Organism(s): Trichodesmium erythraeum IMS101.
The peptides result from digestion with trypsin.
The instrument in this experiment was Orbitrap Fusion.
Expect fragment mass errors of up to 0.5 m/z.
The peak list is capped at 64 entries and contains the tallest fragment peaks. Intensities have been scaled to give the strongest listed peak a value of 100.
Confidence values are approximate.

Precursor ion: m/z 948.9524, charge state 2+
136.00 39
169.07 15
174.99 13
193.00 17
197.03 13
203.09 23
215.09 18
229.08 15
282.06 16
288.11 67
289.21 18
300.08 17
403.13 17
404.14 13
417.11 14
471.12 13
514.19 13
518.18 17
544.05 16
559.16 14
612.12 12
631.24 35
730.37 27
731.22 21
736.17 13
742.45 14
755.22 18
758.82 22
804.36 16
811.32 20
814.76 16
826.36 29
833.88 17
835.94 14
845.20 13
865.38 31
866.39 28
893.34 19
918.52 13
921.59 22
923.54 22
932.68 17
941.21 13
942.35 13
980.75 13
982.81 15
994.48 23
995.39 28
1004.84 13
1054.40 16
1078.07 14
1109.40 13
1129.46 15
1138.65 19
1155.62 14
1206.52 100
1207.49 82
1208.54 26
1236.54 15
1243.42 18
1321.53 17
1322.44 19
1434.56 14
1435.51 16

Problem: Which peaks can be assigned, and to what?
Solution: y1 +R = 174.99, y2 +L = 288.11, y3 +D = 403.13, y4 +D = 518.18, y5 +I = 631.24, y6 +V = 730.37, y7 +Y = 893.34, y8 +T = 994.48, y9 +D = 1109.40, y10 +P = 1206.52, y12 +NN = 1434.56, b3 +ELG = 300.08, b3-H2O = 282.06, b5-H2O = 559.16, a2 = 215.09, imm Y = 136.00, y10 iso1 = 1207.49

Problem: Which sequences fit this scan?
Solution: ELGYNNPDTYVIDDLR [secure, 99%]

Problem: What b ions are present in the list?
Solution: b3.

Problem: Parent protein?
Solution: GCN5-related N-acetyltransferase (Tery_3397, Q10Z26), residues 298 to 313.